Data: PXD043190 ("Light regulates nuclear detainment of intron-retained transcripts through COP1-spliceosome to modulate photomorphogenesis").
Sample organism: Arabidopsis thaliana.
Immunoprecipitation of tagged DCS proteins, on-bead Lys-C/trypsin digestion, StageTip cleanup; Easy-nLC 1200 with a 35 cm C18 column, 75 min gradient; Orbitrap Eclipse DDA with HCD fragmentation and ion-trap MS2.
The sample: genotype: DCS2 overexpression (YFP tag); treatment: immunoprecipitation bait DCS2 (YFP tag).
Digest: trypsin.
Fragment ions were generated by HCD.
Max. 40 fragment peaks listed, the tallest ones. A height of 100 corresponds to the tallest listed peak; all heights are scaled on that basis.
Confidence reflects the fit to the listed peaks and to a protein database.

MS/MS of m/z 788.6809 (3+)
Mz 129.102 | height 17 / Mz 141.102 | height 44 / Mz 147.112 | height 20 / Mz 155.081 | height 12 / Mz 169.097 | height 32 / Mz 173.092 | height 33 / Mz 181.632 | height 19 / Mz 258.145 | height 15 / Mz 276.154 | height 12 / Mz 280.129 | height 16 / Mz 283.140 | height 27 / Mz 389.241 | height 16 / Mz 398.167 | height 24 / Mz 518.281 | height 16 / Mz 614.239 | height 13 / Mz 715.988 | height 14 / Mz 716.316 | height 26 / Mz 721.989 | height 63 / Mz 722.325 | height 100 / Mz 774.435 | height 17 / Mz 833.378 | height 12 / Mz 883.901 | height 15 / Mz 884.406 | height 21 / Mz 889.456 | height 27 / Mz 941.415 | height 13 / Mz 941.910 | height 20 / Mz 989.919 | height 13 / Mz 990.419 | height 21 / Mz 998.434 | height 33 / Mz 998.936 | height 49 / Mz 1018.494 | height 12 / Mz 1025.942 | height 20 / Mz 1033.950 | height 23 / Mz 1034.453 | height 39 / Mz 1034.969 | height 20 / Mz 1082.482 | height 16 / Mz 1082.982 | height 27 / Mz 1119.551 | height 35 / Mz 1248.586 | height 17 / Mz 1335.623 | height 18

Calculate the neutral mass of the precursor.
M = (m/z − 1.00728) × 3 = 2363.021 Da.

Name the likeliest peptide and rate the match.
EAPANDTDNTSETEDQKELEK (confidence 0.99)

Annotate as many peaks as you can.
129.102 y1-H2O | 147.112 y1 | 173.092 a2 | 258.145 y2-H2O | 276.154 y2 | 280.129 b3-H2O | 283.140 int. PAN | 389.241 y3 | 398.167 int. PAND | 518.281 y4 | 614.239 int. PANDTD | 721.989 y19+++ | 722.325 y19+++ iso1 | 774.435 y6 | 833.378 y14++ | 883.901 y15++ | 884.406 y15++ iso1 | 889.456 y7 | 941.415 y16++ | 941.910 y16++ iso1 | 989.919 y17-NH3++ | 990.419 y17-NH3++ iso1 | 998.434 y17++ | 998.936 y17++ iso1 | 1018.494 y8 | 1033.950 y18++ | 1034.453 y18++ iso1 | 1082.482 y19++ | 1082.982 y19++ iso1 | 1119.551 y9 | 1248.586 y10 | 1335.623 y11